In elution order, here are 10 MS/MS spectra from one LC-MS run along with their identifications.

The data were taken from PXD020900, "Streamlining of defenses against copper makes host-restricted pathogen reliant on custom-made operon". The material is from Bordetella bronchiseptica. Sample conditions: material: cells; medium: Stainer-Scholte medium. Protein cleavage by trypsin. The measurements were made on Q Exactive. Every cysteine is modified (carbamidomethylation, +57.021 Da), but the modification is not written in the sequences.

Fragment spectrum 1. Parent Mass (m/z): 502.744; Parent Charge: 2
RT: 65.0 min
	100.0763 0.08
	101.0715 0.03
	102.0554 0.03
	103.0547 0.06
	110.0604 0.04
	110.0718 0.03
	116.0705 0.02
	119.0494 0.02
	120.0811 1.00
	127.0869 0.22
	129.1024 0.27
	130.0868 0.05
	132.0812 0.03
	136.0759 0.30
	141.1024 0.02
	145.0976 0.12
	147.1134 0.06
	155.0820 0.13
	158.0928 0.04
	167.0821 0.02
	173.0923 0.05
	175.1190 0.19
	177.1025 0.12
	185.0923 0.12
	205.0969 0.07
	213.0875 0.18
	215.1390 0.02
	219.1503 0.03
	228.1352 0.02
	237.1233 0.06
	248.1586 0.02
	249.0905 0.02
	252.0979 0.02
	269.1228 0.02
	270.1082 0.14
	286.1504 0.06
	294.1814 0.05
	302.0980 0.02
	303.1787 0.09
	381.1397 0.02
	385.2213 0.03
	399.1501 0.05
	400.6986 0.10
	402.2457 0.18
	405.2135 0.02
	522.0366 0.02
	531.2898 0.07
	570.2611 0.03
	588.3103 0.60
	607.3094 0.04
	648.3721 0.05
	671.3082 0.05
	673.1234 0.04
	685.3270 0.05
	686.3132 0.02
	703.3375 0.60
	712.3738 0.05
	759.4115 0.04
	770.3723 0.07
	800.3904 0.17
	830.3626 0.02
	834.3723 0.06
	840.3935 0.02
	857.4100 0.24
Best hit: FGPDGEVQR
ID confidence: near certain
Bond coverage: 8 of 8 | Stretches of unproven order: none
Explained peaks:
101.0715: imm Q
102.0554: imm E
120.0811: imm F
127.0869: internal GP-CO
155.0820: internal GP
158.0928: y1-NH3+
175.1190: y1+
177.1025: a2+
185.0923: internal PD-CO
205.0969: b2+
213.0875: internal PD
228.1352: internal VQ
270.1082: internal GPD
286.1504: y2-NH3+
302.0980: internal DGE
303.1787: y2+
385.2213: y3-NH3+
399.1501: internal PDGE
400.6986: y7++
402.2457: y3+
531.2898: y4+
588.3103: y5+
685.3270: y6-H2O+
686.3132: y6-NH3+
703.3375: y6+
800.3904: y7+
830.3626: b8+
857.4100: y8+

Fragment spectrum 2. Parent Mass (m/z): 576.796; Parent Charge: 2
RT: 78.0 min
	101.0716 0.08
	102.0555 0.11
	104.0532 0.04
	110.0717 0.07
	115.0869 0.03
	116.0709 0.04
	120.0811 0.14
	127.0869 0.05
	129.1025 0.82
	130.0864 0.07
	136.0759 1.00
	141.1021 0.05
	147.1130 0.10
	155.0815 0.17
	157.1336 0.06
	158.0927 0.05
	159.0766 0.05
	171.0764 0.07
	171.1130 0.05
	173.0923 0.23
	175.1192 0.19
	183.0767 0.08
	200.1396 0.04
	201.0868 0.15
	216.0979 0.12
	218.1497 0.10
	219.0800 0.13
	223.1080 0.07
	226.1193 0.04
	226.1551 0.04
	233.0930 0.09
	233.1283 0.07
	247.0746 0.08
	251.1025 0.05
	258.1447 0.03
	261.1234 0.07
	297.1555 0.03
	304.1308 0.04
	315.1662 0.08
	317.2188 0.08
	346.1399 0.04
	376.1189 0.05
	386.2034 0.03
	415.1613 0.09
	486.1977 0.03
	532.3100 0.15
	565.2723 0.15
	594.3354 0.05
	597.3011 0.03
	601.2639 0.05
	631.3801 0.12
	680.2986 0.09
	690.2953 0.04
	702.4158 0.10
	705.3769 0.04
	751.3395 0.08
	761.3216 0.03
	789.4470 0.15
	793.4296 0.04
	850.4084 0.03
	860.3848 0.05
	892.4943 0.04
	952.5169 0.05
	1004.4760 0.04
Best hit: EAYSAVSQVAK
ID confidence: near certain
Bond coverage: 8 of 10 | Stretches of unproven order: E1-A2, S7-Q8
Explained peaks:
101.0716: imm Q
102.0555: a1+
129.1025: y1-H2O+
130.0864: y1-NH3+
136.0759: imm Y
147.1130: y1+
173.0923: a2+
183.0767: b2-H2O+
200.1396: y2-H2O+
201.0868: b2+
218.1497: y2+
258.1447: y5-NH3++
297.1555: internal VSQ-H2O
315.1662: internal VSQ
317.2188: y3+
346.1399: b3-H2O+
386.2034: internal AVSQ
532.3100: y5+
631.3801: y6+
702.4158: y7+
789.4470: y8+
952.5169: y9+

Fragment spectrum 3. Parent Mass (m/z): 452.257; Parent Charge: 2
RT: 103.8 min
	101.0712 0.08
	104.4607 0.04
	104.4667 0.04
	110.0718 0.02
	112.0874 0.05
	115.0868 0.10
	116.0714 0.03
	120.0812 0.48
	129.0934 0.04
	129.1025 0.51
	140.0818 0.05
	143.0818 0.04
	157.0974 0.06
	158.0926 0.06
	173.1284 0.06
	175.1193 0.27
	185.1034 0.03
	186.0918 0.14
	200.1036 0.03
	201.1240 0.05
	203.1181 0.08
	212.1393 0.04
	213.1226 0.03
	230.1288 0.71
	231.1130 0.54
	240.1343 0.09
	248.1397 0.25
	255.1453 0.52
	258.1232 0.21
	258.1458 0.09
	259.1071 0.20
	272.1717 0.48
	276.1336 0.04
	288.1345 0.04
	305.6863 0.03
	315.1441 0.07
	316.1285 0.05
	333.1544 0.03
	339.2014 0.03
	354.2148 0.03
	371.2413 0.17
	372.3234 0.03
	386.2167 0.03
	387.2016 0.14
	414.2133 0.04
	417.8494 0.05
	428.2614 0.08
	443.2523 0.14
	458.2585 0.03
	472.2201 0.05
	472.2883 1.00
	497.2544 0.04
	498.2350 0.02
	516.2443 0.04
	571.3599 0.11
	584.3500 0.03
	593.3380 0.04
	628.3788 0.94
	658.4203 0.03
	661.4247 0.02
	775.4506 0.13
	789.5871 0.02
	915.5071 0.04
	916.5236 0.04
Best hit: QFGVTVPR
ID confidence: near certain
Bond coverage: 7 of 7 | Stretches of unproven order: none
Explained peaks:
101.0712: a1+
112.0874: imm R-NH3
120.0812: imm F
129.1025: internal GV-CO
157.0974: internal GV
158.0926: y1-NH3+
173.1284: internal VT-CO
175.1193: y1+
201.1240: internal VT
240.1343: internal GVT-H2O
248.1397: a2+
255.1453: y2-NH3+
258.1232: b2-H2O+
258.1458: internal GVT
259.1071: b2-NH3+
272.1717: y2+
276.1336: b2+
305.6863: y6-H2O++
315.1441: b3-H2O+
316.1285: b3-NH3+
333.1544: b3+
354.2148: y3-NH3+
371.2413: y3+
414.2133: b4-H2O+
443.2523: p-H2O++
472.2883: y4+
516.2443: b5-NH3+
571.3599: y5+
628.3788: y6+
775.4506: y7+

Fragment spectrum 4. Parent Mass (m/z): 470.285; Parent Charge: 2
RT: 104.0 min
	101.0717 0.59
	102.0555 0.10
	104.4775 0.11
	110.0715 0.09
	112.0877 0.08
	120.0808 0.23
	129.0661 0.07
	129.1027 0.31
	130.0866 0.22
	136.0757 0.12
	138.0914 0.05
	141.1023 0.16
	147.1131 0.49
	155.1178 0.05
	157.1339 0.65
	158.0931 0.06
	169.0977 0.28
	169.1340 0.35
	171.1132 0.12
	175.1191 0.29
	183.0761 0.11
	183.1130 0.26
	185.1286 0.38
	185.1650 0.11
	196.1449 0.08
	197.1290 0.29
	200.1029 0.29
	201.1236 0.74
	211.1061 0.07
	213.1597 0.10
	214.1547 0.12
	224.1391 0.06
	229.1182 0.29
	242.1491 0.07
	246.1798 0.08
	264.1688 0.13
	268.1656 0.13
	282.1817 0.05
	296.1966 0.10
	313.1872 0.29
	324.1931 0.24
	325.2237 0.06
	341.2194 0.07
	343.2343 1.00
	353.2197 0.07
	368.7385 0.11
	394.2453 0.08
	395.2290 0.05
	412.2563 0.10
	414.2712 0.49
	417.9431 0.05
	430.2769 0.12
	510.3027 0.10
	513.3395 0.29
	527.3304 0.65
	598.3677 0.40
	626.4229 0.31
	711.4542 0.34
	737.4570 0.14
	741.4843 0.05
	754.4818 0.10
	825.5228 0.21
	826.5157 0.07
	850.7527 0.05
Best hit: EVIAPALAR
ID confidence: near certain
Bond coverage: 5 of 8 | Stretches of unproven order: E1-V2, A6-A8
Explained peaks:
102.0555: a1+
112.0877: imm R-NH3
158.0931: y1-NH3+
175.1191: y1+
201.1236: a2+
211.1061: b2-H2O+
229.1182: b2+
264.1688: y5++
282.1817: internal IAP
324.1931: b3-H2O+
353.2197: internal IAPA
395.2290: b4-H2O+
430.2769: y4+
510.3027: y5-NH3+
527.3304: y5+
598.3677: y6+
711.4542: y7+
Probable co-eluting peptide: IAQLVAPVK, 2+, precursor 469.81. Ions: y1+ 147.1131, b2+ 185.1286, y2+ 246.1798, b3+ 313.1872, y3+ 343.2343, y4+ 414.2712, y5+ 513.3395, y6+ 626.4229, y7+ 754.4818, y8+ 825.5228

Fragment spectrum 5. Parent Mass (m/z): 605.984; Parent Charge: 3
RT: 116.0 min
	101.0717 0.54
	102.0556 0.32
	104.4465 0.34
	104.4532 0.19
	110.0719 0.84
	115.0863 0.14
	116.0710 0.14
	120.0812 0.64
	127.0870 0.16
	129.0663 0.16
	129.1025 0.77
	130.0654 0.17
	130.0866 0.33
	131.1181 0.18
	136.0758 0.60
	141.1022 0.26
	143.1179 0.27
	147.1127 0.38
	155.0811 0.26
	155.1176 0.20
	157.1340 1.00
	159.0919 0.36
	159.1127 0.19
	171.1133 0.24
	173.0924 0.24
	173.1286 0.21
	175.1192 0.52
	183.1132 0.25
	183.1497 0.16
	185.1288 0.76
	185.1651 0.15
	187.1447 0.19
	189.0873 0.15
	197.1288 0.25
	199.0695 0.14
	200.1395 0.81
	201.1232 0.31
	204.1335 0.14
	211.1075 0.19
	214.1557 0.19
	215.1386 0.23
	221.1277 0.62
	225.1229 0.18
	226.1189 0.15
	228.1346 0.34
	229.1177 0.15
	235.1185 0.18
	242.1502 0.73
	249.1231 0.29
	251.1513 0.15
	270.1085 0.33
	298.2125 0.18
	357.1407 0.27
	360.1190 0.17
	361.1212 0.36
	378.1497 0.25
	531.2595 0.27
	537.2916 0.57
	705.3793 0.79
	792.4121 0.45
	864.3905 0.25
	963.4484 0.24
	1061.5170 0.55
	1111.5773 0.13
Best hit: ALLQISEPGDSPAPHQR
ID confidence: very likely
Bond coverage: 7 of 16 | Stretches of unproven order: A1-L2, Q4-E7, P8-D10, P12-A13, P14-Q16
Explained peaks:
101.0717: imm Q
102.0556: imm E
110.0719: imm H
157.1340: a2+
175.1192: y1+
185.1288: b2+
270.1085: internal PGD
298.2125: b3+
357.1407: internal PGDS
531.2595: y10++
537.2916: y4+
705.3793: y6+
792.4121: y7+
1061.5170: y10+

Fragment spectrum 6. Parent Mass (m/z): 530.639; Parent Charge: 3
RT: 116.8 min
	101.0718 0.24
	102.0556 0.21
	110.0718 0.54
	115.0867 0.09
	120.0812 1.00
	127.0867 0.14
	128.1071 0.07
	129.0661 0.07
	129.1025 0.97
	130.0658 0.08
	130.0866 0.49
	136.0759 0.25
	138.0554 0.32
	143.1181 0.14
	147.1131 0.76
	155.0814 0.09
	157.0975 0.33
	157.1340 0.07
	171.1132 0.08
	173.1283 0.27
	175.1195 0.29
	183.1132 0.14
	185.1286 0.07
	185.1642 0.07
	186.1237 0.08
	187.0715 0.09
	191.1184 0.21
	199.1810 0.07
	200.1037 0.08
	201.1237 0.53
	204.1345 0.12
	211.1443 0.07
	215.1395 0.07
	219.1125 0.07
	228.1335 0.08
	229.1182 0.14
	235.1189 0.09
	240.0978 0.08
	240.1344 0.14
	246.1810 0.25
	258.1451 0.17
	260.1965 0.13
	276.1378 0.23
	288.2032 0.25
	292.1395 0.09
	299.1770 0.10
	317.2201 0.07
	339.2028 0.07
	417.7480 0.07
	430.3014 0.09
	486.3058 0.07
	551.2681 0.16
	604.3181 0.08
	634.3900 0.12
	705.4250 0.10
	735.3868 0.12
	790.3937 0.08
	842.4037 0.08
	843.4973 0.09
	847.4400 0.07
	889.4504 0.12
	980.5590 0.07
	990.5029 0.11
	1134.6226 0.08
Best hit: VGVTVGPHAQIGEVVK
ID confidence: very likely
Bond coverage: 7 of 15 | Stretches of unproven order: V1-G2, V3-V5, G6-P7, A9-E13
Explained peaks:
101.0718: imm Q
102.0556: imm E
110.0718: imm H
129.1025: a2+
130.0866: y1-NH3+
147.1131: y1+
157.0975: b2+
173.1283: y3++
240.1344: internal GVT-H2O
246.1810: y2+
258.1451: internal GVT
292.1395: internal GPH
339.2028: b4-H2O+
604.3181: internal PHAQIG
843.4973: y8+
980.5590: y9+
1134.6226: y11+

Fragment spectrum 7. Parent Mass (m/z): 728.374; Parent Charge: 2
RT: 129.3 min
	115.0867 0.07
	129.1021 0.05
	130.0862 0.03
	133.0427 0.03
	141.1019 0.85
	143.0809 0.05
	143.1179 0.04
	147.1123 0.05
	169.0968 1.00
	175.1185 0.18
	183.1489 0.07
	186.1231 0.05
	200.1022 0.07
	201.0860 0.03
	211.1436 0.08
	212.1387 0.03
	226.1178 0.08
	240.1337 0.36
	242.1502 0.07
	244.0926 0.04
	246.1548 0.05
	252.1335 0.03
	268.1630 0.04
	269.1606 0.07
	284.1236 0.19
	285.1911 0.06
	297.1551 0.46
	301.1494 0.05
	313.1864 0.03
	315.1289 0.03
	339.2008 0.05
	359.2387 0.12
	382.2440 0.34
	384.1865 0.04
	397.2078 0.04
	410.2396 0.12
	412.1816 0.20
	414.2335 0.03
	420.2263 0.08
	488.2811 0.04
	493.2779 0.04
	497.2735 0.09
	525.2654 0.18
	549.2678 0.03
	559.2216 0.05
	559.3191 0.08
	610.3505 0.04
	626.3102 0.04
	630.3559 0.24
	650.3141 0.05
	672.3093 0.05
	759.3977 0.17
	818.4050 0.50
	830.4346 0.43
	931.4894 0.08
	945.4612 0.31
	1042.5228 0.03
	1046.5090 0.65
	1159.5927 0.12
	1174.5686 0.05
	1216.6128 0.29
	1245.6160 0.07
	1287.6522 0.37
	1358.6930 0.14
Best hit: IPADQLPATECLK
ID confidence: very likely
Bond coverage: 9 of 12 | Stretches of unproven order: I1-P2, P7-A8, C11-L12
Explained peaks:
129.1021: y1-H2O+
130.0862: y1-NH3+
133.0427: imm C(cam)
147.1123: y1+
183.1489: a2+
211.1436: b2+
397.2078: b4+
420.2263: y3+
497.2735: a5+
525.2654: b5+
549.2678: y4+
650.3141: y5+
818.4050: y7+
931.4894: y8+
1042.5228: y9-NH3+
1174.5686: y10+
1245.6160: y11+

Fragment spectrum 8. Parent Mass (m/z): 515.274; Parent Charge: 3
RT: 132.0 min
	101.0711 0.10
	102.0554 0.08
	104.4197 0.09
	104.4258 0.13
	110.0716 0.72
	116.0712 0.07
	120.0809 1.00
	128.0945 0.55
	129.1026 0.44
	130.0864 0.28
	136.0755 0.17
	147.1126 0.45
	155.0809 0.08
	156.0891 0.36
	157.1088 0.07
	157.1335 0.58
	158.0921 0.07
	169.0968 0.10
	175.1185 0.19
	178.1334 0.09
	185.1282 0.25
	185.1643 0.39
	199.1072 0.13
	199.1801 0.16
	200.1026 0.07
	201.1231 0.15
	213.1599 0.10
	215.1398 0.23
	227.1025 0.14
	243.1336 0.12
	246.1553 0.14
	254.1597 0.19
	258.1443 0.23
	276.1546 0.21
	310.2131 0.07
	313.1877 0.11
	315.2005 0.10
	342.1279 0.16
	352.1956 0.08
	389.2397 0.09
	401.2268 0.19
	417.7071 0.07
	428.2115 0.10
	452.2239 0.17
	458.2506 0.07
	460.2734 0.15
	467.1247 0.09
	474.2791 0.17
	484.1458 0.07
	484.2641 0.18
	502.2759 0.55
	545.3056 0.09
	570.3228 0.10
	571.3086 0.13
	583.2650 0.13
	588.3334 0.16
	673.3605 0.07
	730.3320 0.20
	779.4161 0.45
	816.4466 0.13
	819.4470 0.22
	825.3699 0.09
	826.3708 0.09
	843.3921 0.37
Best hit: RPFTPEDLQAIEK
ID confidence: near certain
Bond coverage: 10 of 12 | Stretches of unproven order: R1-P2, P5-E6
Explained peaks:
101.0711: imm Q
102.0554: imm E
120.0809: imm F
129.1026: y1-H2O+
130.0864: y1-NH3+
147.1126: y1+
243.1336: b4-NH3++
254.1597: b2+
258.1443: y2-H2O+
276.1546: y2+
313.1877: internal LQA
342.1279: internal PED
389.2397: y3+
401.2268: b3+
428.2115: internal DLQA
460.2734: y4+
474.2791: a4+
484.2641: b4-H2O+
502.2759: b4+
570.3228: y5-H2O+
571.3086: y5-NH3+
588.3334: y5+
816.4466: y7+
826.3708: b7-NH3+
843.3921: b7+

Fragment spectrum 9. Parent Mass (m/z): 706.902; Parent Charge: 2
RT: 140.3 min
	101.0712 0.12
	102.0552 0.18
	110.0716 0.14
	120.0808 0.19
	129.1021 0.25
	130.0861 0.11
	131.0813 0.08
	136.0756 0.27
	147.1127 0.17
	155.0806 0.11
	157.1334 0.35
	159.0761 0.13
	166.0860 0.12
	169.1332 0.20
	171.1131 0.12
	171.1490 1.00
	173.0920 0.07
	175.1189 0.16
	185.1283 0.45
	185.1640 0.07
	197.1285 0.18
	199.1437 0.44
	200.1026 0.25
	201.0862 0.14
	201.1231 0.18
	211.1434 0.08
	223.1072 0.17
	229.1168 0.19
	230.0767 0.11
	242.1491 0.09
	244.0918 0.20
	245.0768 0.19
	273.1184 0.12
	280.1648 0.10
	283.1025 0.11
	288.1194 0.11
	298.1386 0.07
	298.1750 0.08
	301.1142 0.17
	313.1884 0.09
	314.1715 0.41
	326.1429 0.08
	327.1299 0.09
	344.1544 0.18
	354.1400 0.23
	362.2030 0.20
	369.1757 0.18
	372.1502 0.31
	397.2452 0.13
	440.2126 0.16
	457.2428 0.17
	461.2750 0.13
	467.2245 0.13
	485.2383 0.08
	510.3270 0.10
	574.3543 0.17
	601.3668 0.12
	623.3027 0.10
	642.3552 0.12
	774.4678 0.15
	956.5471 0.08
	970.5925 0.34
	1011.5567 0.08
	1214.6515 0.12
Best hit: VVDEPVTVIVSQK
ID confidence: near certain
Bond coverage: 8 of 12 | Stretches of unproven order: P5-V6, T7-V8, S11-Q12
Explained peaks:
101.0712: imm Q
102.0552: imm E
129.1021: y1-H2O+
130.0861: y1-NH3+
147.1127: y1+
171.1490: a2+
199.1437: b2+
280.1648: internal PVT-H2O
298.1750: internal PVT
314.1715: b3+
362.2030: y3+
397.2452: internal PVTV
461.2750: y4+
510.3270: internal PVTVI
574.3543: y5+
774.4678: y7+
970.5925: y9+
1214.6515: y11+

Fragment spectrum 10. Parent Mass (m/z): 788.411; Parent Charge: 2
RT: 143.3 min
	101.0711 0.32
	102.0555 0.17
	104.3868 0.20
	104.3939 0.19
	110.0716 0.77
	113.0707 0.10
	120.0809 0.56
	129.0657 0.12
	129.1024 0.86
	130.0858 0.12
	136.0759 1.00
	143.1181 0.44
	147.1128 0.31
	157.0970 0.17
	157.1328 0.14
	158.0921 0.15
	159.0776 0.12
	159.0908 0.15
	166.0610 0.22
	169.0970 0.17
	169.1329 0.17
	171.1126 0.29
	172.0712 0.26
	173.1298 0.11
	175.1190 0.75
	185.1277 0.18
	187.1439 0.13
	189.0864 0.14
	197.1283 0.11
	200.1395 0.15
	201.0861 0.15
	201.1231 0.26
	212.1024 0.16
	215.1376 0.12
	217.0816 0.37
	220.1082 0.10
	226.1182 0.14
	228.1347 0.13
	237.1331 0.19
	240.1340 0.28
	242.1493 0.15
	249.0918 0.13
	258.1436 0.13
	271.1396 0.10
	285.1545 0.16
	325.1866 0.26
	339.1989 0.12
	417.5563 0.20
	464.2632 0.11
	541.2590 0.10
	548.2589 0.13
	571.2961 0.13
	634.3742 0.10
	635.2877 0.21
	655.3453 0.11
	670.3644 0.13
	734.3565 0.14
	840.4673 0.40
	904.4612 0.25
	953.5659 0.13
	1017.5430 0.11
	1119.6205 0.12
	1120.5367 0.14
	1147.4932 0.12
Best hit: SEIQTIGIVGAGAM[+15.9949]GR
ID confidence: very likely
Bond coverage: 6 of 15 | Stretches of unproven order: S1-E2, I3-T5, G7-I8, G10-G15
Explained peaks:
101.0711: imm Q
102.0555: imm E
158.0921: y1-NH3+
175.1190: y1+
189.0864: a2+
217.0816: b2+
541.2590: b5-H2O+
635.2877: y7+
734.3565: y8+
840.4673: y10-CH4SO+
904.4612: y10+
1017.5430: y11+